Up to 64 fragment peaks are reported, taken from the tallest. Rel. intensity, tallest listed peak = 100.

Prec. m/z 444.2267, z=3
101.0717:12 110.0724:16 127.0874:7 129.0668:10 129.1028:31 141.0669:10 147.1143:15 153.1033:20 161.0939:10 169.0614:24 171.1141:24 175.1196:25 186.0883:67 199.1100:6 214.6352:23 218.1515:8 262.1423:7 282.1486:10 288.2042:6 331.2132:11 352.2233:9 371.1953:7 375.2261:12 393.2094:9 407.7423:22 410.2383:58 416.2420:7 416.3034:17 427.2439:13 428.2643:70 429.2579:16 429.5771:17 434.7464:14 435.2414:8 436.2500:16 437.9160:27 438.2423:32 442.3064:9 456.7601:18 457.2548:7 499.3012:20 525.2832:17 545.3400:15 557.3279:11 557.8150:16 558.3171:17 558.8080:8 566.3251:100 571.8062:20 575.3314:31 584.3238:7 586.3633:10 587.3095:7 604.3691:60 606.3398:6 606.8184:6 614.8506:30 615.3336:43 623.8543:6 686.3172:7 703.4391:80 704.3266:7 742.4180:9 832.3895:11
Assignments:
428.2643 → y4
175.1196 → y1
214.6352 → y4^2
499.3012 → y5
571.8062 → y10^2
101.0717 → immonium Q
331.2132 → y3
832.3895 → b7
161.0939 → a2
704.3266 → b6
686.3172 → b6-18
606.8184 → y11-17^2
Rank 1: TSERETQAPGVR
Probability: 0.90
Modified residues: none
Molecular formula: C53H91N19O21
Theoretical neutral mass: 1329.6637 Da
Precursor mass error: -4.1 ppm
Matched intensity: 17%
Cleavages seen: 6 of 11
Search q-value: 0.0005
Residues whose order the peaks leave open: T1-S2, E3-T6, G10-V11

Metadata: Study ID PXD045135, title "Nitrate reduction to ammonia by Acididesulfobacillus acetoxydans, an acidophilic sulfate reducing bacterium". The material is from Acididesulfobacillus acetoxydans. Conditions of this sample: strain: DSM 29876; material: cells; medium: anoxic basal medium with glycerol and yeast extract; time: mid-exponential phase; treatment: sulfate as electron acceptor (20 mM sulfate). Protease for the digest: trypsin. The instrument was Orbitrap Exploris 480, and the fragmentation method was HCD.